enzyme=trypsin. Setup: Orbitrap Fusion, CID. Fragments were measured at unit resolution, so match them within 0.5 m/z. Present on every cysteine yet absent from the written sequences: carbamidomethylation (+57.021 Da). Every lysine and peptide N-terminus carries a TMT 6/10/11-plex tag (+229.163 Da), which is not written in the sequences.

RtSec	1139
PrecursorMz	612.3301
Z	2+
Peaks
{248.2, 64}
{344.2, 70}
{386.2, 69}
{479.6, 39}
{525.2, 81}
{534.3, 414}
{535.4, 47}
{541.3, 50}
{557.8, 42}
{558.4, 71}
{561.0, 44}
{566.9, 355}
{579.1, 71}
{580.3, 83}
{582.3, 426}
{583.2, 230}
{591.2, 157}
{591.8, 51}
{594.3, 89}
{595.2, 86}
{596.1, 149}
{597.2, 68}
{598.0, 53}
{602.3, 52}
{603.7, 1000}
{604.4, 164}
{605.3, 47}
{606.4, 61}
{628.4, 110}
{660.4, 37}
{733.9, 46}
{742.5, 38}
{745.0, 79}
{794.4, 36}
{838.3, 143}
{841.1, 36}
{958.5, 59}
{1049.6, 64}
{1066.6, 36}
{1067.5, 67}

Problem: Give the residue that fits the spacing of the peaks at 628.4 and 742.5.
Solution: A difference of 114.1 is observed; it matches asparagine (N), residue mass 114.0.

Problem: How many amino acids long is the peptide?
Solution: It has 7 residues.

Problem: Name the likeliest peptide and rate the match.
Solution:
  RLENFCR | good

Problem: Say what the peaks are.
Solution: 603.7 -> precursor-H2O++, 596.1 -> y4, 838.3 -> y6, 628.4 -> b3, 525.2 -> b6++, 579.1 -> y4-NH3, 386.2 -> b1, 597.2 -> y4 isotope, 1049.6 -> b6, 742.5 -> b4

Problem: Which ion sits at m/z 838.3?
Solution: At m/z 838.3 the ion is y6, which denotes the last 6 residues (LENFCR), charge 1+.

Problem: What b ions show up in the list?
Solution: b1, b3, b4 and b6.